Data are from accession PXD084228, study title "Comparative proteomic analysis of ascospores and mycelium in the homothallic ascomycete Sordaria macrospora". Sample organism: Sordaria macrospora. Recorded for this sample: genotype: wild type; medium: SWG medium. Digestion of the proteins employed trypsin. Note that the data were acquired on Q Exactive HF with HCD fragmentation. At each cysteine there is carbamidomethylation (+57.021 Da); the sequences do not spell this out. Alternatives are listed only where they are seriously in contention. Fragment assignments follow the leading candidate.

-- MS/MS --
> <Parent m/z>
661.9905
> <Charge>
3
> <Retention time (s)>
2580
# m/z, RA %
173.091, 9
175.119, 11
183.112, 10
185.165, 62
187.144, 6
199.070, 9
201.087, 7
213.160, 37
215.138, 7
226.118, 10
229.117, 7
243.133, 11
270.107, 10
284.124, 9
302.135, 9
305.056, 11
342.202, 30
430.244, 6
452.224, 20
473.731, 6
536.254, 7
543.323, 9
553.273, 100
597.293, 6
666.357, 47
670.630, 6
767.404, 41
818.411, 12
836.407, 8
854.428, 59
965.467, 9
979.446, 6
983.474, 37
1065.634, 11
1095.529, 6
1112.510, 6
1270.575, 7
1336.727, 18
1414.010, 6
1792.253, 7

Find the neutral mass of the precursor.
By the relation M = (m/z − 1.00728) × 3, M is 1982.950 Da.

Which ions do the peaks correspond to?
175.119 = y1, 185.165 = a2, 187.144 = internal-TI-CO, 213.160 = b2, 215.138 = internal-TI, 229.117 = internal-EV, 243.133 = internal-IE, 342.202 = b3, 452.224 = y3, 553.273 = y4, 666.357 = y5, 767.404 = y6, 854.428 = y7, 965.467 = y8-H2O, 983.474 = y8, 1112.510 = y9, 1270.575 = y11

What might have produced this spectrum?
VIEVGSEGTEESTITNYR
Confidence: firm
Close rivals: none

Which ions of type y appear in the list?
y1, y3, y4, y5, y6, y7, y8, y9 and y11.

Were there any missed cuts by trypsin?
No, none.